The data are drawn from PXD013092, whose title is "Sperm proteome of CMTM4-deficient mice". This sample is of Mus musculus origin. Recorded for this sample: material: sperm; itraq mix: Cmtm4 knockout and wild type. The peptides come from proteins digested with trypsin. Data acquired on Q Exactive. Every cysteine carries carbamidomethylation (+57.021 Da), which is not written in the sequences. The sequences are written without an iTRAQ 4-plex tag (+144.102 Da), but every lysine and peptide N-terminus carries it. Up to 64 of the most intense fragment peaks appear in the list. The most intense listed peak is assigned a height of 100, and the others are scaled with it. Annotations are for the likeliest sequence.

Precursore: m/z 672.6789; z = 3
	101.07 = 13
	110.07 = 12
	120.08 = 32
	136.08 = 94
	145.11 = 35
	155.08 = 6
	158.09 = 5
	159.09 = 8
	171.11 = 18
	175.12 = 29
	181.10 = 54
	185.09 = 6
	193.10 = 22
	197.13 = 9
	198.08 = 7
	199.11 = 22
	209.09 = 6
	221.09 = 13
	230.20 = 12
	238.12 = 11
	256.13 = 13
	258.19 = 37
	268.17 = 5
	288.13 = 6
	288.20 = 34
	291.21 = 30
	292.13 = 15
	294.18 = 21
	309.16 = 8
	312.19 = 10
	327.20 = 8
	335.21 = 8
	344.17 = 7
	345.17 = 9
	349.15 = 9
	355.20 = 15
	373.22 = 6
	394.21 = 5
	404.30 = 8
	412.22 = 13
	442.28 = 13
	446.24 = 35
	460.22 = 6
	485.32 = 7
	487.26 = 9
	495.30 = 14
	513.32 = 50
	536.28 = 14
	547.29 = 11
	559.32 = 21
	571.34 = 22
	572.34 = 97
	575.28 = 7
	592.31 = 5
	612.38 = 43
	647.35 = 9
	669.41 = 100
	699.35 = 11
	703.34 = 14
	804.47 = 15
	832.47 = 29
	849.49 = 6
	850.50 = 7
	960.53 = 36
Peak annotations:
| m/z | ion |
|---|---|
| 175.12 | y1 |
| 647.35 | y5 |
| 373.22 | b2 |
| 536.28 | b3 |
| 699.35 | b4 |
| 158.09 | y1-NH3 |
| 120.08 | imm. F |
| 136.08 | imm. Y |
| 145.11 | tag ion |
Ranked matches:
#1 VEYYIPGSTTNPEVFR - probable
Modifications: only the fixed ones
Formula: C90[13C]3H138N21[15N]O28
Calculated mass: 2015.0122 Da
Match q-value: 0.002
Observed mass: 2015.015 Da
Stretches of unproven order: V1-E2, I5-N11, P12-F15